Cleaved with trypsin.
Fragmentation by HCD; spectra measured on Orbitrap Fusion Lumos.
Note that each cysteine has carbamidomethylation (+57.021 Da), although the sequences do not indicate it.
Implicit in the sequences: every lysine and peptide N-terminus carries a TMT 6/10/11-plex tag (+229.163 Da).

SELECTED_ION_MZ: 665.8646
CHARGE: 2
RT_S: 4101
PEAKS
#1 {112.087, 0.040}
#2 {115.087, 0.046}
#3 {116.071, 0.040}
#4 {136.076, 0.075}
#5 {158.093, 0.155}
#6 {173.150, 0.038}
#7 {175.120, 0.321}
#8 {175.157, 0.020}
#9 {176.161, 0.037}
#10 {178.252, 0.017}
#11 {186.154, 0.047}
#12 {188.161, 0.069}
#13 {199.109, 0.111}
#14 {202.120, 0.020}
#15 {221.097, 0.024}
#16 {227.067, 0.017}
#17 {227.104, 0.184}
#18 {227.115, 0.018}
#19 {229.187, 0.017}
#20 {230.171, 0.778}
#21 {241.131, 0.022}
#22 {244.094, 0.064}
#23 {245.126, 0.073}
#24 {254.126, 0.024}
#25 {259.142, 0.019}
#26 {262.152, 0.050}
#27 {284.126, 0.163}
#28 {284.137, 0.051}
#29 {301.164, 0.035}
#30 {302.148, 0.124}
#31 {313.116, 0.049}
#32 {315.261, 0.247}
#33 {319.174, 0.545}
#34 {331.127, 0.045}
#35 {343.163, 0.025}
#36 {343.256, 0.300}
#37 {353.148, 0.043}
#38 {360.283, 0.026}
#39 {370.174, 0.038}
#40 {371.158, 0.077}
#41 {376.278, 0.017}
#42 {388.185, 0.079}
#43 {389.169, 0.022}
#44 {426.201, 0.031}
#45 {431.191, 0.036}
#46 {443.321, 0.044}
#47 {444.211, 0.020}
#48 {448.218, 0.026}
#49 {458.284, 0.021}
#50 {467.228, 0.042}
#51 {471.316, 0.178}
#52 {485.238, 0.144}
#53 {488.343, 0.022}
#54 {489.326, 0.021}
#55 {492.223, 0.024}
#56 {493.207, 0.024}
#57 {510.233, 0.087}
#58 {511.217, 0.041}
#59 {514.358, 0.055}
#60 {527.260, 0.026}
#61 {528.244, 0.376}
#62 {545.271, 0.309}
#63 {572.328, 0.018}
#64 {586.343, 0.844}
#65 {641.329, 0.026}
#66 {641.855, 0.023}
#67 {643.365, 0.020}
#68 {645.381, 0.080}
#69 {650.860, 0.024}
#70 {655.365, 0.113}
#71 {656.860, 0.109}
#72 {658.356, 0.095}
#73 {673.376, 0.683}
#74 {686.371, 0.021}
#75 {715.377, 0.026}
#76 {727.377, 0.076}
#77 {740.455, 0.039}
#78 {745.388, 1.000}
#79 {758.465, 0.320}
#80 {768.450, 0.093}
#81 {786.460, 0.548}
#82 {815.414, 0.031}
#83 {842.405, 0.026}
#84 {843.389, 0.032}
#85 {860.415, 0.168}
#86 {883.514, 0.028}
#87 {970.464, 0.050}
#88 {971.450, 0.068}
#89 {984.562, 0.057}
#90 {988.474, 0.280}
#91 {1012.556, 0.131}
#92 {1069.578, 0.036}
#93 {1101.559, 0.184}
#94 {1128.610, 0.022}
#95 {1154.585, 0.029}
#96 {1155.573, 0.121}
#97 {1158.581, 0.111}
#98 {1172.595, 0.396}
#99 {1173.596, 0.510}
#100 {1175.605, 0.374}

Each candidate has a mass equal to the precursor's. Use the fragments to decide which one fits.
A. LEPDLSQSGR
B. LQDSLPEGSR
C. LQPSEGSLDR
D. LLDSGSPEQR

Final answer: B, LQDSLPEGSR.

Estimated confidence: firm
Peak identities: 175.120 is y(1) +R, 262.152 is y(2) +S, 319.174 is y(3) +G, 448.218 is y(4) +E, 545.271 is y(5) +P, 658.356 is y(6) +L, 745.388 is y(7) +S, 860.415 is y(8) +D, 988.474 is y(9) +Q, 343.256 is b(1) +L, 471.316 is b(2) +Q, 586.343 is b(3) +D, 673.376 is b(4) +S, 786.460 is b(5) +L, 883.514 is b(6) +P, 1012.556 is b(7) +E, 1069.578 is b(8) +G, 158.093 is y(1)-NH3, 245.126 is y(2)-NH3, 301.164 is y(3)-H2O, 302.148 is y(3)-NH3, 431.191 is y(4)-NH3, 527.260 is y(5)-H2O, 528.244 is y(5)-NH3, 641.329 is y(6)-NH3, 727.377 is y(7)-H2O, 842.405 is y(8)-H2O, 843.389 is y(8)-NH3, 970.464 is y(9)-H2O, 971.450 is y(9)-NH3, 655.365 is b(4)-H2O, 768.450 is b(5)-H2O, 315.261 is a(1), 443.321 is a(2), 645.381 is a(4), 758.465 is a(5), 984.562 is a(7), 656.860 is precursor-H2O(2+), 199.109 is int(PE-CO), 227.104 is int(PE), 244.094 is int(QD), 284.126 is int(PEG), 313.116 is int(QDS-H2O), 331.127 is int(QDS), 371.158 is int(PEGS), 444.211 is int(QDSL), 112.087 is imm R-NH3, 230.171 is whole tag